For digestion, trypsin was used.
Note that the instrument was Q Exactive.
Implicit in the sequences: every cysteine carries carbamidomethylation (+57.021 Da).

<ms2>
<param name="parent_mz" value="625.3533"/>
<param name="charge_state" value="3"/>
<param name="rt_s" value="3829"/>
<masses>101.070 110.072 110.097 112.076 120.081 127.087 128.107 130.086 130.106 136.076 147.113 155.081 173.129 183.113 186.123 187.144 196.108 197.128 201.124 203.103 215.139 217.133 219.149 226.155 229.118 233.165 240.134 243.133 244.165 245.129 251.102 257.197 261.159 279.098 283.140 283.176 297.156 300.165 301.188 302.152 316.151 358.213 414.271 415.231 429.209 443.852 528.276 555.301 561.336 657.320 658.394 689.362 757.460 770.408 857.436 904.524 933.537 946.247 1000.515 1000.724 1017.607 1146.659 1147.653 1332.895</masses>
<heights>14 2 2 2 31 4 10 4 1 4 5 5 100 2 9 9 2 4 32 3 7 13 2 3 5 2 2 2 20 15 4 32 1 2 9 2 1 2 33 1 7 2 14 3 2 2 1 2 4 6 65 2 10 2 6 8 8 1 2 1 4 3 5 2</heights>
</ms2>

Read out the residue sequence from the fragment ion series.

The precursor's neutral mass is 1873.038 Da, given m/z 625.3533 and charge 3+.

Starting from water plus a proton (19.018), the y series reads from the C-terminus:
y1 147.113: +128.095 = K
y2 244.165: +97.052 = P
y3 301.188: +57.023 = G
y4 414.271: +113.083 = L/I
y5 561.336: +147.065 = F
y6 658.394: +97.058 = P
y7 757.460: +99.066 = V
y8 904.524: +147.064 = F
y9 1017.607: +113.083 = L/I
y10 1146.659: +129.052 = E
Difference between MH+ and the last y ion: 727.39 = residues not identified by this step

Beginning at a proton (1.007), read the b ions from the N-terminus:
b2 201.124: +200.117 = tentatively L/I + S, or T + V, order unknown
b3 316.151: +115.027 = D
b? 857.436: +541.285 = residues not identified by this step

From b 316.151, y 1146.659 and the neutral mass: 412.24 = residues not identified by this step

Result: (200.117 Da)D(412.24 Da)ELFVPFLGPK, incomplete where a mass is shown. Mass does not tell L from I, so L stands for either.

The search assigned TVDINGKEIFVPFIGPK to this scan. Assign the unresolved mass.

TV weighs 200.116, for the gap of 200.117.
INGK weighs 412.243, for the gap of 412.24.
Calculated mass 1873.035 Da; observed 1873.038 Da.

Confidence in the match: 0.99
Annotated peaks:
mz,ion
173.129,a2
658.394,y6
301.188,y3
201.124,b2
120.081,immonium F
244.165,y2
245.129,internal PF
414.271,y4
217.133,internal PF-CO
757.460,y7
186.123,internal GK
904.524,y8
316.151,b3
215.139,internal EI-CO
857.436,b8
147.113,y1
229.118,internal DI
155.081,internal GP
561.336,y5
1017.607,y9
127.087,internal GP-CO
197.128,internal VP
130.086,y1-NH3
415.231,internal PFIG
226.155,y2-H2O
1146.659,y10
429.209,internal NGKE
358.213,internal PFI
233.165,internal IF-CO
300.165,internal NGK
183.113,b2-H2O
243.133,internal EI
283.176,y3-H2O
261.159,internal IF